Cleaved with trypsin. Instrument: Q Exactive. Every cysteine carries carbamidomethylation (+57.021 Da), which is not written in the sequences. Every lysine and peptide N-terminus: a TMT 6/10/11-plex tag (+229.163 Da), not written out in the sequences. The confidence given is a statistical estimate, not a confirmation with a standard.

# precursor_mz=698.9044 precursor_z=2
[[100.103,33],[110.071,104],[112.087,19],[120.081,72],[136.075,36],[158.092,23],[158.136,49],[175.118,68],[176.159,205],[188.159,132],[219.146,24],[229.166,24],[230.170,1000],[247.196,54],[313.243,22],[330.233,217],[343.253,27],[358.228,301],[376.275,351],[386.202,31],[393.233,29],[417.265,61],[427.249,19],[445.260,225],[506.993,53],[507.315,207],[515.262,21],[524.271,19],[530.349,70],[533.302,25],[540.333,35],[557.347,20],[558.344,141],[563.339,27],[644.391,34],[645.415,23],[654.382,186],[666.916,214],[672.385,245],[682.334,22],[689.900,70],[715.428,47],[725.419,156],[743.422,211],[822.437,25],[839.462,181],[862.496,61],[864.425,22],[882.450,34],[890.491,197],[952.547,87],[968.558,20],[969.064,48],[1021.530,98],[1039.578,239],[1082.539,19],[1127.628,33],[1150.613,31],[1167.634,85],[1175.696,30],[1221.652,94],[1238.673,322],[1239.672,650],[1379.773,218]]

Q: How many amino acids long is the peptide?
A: It contains 8 residues.

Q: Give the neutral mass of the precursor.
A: Mass (neutral) 1395.794 Da, computed as (m/z − 1.00728) × 2.

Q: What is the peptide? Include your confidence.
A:
* QSLNAFMK | confident

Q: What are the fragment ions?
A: immonium F at 120.08 | intact tag at 230.17 | a1 at 330.23 | b1 at 358.23 | y1 at 376.28 | internal SLNA at 386.20 | a2 at 417.27 | b2-H2O at 427.25 | b2 at 445.26 | y2 at 507.32 | a3 at 530.35 | b3-H2O at 540.33 | b3 at 558.34 | a4 at 644.39 | y3 at 654.38 | b4 at 672.39 | p-H2O++ at 689.90 | a5 at 715.43 | y4 at 725.42 | b5 at 743.42 | y5-NH3 at 822.44 | y5 at 839.46 | a6 at 862.50 | b6 at 890.49 | y6 at 952.55 | b7 at 1021.53 | y7 at 1039.58

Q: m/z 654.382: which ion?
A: It is y3 at m/z 654.382: the last 3 residues (FMK), charge 1+.

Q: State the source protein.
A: CHAT domain-containing protein (NEMVEDRAFT_v1g246950, A7SRK3), residues 133 to 140 (other genes whose proteins hold it: 6).

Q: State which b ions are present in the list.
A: b1, b2, b3, b4, b5, b6 and b7.

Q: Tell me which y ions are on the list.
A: y1, y2, y3, y4, y5, y6 and y7.